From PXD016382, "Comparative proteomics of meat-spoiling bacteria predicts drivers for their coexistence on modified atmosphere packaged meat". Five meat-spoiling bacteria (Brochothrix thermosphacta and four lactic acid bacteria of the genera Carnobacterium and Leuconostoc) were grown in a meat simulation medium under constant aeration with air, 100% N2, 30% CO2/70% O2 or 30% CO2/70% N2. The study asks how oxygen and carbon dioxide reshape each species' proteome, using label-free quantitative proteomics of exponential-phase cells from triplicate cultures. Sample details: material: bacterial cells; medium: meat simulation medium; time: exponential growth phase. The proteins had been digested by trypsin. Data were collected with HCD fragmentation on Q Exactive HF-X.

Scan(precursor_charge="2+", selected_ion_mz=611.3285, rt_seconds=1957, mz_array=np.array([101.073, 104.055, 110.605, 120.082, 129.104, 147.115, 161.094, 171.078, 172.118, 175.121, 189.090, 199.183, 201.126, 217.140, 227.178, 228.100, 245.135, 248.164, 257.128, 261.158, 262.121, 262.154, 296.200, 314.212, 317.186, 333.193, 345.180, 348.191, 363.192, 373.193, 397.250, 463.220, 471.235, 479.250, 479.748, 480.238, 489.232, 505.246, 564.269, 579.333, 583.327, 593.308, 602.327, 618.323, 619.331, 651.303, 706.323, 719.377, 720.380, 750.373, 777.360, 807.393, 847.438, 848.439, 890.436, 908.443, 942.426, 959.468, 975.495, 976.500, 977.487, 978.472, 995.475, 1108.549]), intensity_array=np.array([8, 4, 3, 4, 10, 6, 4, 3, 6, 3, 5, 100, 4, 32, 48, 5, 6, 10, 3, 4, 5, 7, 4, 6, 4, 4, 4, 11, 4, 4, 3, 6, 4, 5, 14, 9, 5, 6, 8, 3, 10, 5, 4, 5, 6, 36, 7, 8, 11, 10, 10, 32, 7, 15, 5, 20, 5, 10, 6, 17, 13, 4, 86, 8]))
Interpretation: LLSTGVSTDSNK - 99%
Mods: none | Formula: C50H88N14O21 | Precursor mass error: +14.4 ppm | Bonds covered: 10 of 11 | Neutral mass: 1220.642 Da | Order taken from the database: none
Annotation: 147.115 is y1; 261.158 is y2; 348.191 is y3; 463.220 is y4; 564.269 is y5; 651.303 is y6; 750.373 is y7; 807.393 is y8; 908.443 is y9; 995.475 is y10; 227.178 is b2; 314.212 is b3; 129.104 is y1-H2O; 890.436 is y9-H2O; 489.232 is y10-H2O++; 296.200 is b3-H2O; 397.250 is b4-H2O; 199.183 is a2; 602.327 is prec-H2O++; 161.094 is int. ST-CO; 171.078 is int. ST-H2O; 189.090 is int. ST; 201.126 is int. LS; 345.180 is int. STGV